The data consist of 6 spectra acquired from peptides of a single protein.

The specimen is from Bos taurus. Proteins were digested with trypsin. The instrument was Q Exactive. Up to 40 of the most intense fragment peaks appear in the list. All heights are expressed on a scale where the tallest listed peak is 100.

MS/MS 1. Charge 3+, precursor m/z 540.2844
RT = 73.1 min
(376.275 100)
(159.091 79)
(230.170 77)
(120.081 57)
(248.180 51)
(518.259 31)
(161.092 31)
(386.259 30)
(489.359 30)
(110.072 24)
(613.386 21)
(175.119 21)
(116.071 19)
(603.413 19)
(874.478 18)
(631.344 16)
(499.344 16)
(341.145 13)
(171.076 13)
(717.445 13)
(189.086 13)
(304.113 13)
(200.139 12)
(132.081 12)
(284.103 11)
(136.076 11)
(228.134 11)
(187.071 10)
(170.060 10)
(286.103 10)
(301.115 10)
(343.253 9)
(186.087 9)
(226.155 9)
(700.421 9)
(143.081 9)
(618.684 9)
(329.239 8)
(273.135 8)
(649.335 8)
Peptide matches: {"TSDANINWNNLK[TMT6plex]": "high"}
Annotated peaks: 159.091 immonium W | 161.092 a2 | 171.076 b2-H2O | 189.086 b2 | 230.170 cleaved tag | 286.103 b3-H2O | 301.115 internal DAN | 304.113 b3 | 376.275 y1 | 489.359 y2 | 700.421 y4-NH3 | 717.445 y4

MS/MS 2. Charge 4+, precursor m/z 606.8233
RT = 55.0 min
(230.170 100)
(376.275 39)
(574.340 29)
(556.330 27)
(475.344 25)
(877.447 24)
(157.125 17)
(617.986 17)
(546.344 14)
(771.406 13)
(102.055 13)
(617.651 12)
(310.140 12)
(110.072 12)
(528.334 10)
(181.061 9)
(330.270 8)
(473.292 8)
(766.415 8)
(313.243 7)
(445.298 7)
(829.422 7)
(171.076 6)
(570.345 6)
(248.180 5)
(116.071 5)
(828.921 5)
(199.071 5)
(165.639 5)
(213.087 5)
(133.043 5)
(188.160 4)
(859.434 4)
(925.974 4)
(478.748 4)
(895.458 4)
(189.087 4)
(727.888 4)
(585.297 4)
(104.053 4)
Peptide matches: {"ESK[TMT6plex]PPDSSK[TMT6plex]DEC[Carbamidomethyl]MVK[TMT6plex]": "high"}
Annotated peaks: 102.055 a1 | 104.053 immonium M | 133.043 immonium C(cam) | 189.087 a2 | 199.071 b2-H2O | 213.087 internal PD | 230.170 cleaved tag | 310.140 internal PPD | 376.275 y1 | 445.298 internal SK[TMT6plex] | 473.292 internal K[TMT6plex]D | 475.344 y2 | 546.344 a3 | 556.330 b3-H2O | 574.340 b3 | 585.297 y11 3+ | 617.651 y12 3+ | 617.986 y12 3+ isotope | 727.888 y8 2+ | 766.415 y4 | 771.406 y9 2+ | 828.921 y10 2+ | 829.422 y10 2+ isotope | 859.434 internal PDSSK[TMT6plex]D | 877.447 y11 2+ | 895.458 y5 | 925.974 y12 2+

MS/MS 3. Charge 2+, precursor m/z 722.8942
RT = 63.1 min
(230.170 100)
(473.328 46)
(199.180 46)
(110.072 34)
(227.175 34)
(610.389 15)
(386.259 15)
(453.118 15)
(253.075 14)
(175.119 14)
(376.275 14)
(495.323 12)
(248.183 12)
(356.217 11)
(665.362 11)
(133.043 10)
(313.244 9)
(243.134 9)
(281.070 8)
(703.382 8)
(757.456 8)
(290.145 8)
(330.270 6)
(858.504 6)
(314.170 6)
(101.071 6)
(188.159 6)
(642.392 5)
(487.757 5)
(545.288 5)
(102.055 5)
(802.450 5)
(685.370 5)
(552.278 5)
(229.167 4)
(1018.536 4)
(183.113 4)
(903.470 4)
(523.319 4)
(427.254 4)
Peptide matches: {"LLEAC[Carbamidomethyl]TFHK[TMT6plex]P": "high"}
Annotated peaks: 102.055 immonium E | 110.072 immonium H | 133.043 immonium C(cam) | 199.180 a2 | 227.175 b2 | 230.170 cleaved tag | 243.134 internal LE | 314.170 internal LEA | 356.217 b3 | 427.254 b4 | 473.328 y2 | 495.323 internal HK[TMT6plex] | 545.288 y7 2+ | 610.389 y3 | 642.392 internal FHK[TMT6plex] | 665.362 b9 2+ | 757.456 y4 | 858.504 y5 | 1018.536 y6

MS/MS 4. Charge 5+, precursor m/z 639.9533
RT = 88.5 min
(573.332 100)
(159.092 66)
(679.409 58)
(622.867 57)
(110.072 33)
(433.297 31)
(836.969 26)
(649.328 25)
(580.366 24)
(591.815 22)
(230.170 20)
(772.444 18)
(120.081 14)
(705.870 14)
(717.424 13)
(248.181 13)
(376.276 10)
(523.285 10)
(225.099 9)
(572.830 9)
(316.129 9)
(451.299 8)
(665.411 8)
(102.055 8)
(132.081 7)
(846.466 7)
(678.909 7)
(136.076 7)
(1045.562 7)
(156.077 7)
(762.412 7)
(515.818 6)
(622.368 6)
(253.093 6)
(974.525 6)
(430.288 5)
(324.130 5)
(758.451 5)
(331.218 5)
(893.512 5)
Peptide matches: {"[TMT6plex]-TVGGK[TMT6plex]EDVIWELLN[Deamidated]HAQEHFGK[TMT6plex]": "high"}
Annotated peaks: 102.055 immonium E | 110.072 immonium H | 120.081 immonium F | 159.092 immonium W | 225.099 internal N[Deamidated]H-CO | 230.170 cleaved tag | 253.093 internal N[Deamidated]H | 316.129 internal WE | 324.130 internal N[Deamidated]HA | 331.218 b1 | 376.276 y1 | 430.288 b2 | 433.297 y2 | 451.299 b5 2+ | 515.818 b6 2+ | 523.285 y7 2+ | 573.332 b7 2+ | 580.366 y3 | 591.815 y8 2+ | 622.867 b8 2+ | 649.328 y9 2+ | 679.409 b9 2+ | 705.870 y10 2+ | 717.424 y4 | 762.412 y11 2+ | 772.444 b10 2+ | 836.969 b11 2+ | 846.466 y5 | 893.512 b12 2+ | 974.525 y6 | 1045.562 y7

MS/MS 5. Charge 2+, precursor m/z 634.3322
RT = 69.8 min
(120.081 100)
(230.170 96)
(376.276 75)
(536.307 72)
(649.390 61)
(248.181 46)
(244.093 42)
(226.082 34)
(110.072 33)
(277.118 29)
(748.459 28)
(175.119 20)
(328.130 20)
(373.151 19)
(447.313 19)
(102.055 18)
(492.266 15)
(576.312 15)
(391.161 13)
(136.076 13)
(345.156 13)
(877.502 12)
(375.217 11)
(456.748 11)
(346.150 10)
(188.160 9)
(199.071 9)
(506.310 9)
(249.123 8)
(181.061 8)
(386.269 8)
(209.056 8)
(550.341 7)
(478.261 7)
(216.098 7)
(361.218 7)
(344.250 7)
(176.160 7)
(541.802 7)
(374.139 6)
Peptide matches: {"ENFEVLC[Carbamidomethyl]K[TMT6plex]": "high"}
Annotated peaks: 102.055 a1 | 120.081 immonium F | 216.098 a2 | 226.082 b2-H2O | 230.170 cleaved tag | 244.093 b2 | 249.123 internal FE-CO | 277.118 internal FE | 373.151 b3-H2O | 374.139 b3-NH3 | 376.276 y1 | 391.161 b3 | 536.307 y2 | 649.390 y3 | 748.459 y4 | 877.502 y5

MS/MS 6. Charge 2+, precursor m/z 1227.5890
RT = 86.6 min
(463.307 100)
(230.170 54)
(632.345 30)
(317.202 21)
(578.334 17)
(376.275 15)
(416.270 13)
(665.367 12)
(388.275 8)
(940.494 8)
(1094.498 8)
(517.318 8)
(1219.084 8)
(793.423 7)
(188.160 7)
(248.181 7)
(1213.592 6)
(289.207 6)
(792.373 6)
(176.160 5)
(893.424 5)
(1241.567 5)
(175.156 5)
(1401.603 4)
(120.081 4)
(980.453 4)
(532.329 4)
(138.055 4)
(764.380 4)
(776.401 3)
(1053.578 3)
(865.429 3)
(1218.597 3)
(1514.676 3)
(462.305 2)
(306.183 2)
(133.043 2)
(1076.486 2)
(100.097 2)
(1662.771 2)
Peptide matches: {"[TMT6plex]-SVTDC[Carbamidomethyl]TSNFC[Carbamidomethyl]LFQSN[Deamidated]SK[TMT6plex]": "high"}
Annotated peaks: 120.081 immonium F | 133.043 immonium C(cam) | 230.170 cleaved tag | 289.207 a1 | 317.202 b1 | 376.275 y1 | 388.275 a2 | 416.270 b2 | 463.307 y2 | 517.318 b3 | 578.334 y3 | 632.345 b4 | 665.367 y4 | 764.380 a5 | 776.401 y5-NH3 | 792.373 b5 | 793.423 y5 | 865.429 a6 | 893.424 b6 | 940.494 y6 | 980.453 b7 | 1053.578 y7 | 1076.486 b8-H2O | 1094.498 b8 | 1219.084 precursor-NH3 2+ | 1241.567 b9 | 1401.603 b10 | 1514.676 b11

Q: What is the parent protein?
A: Serotransferrin (TF, Q29443).

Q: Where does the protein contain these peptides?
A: TVGGKEDVIWELLNHAQEHFGK (278-299), ESKPPDSSKDECMVK (351-365), TSDANINWNNLK (457-468), ENFEVLCK (583-590), SVTDCTSNFCLFQSNSK (637-653), LLEACTFHKP (695-704).

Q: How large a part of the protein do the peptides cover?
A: 84/704 residues (12%).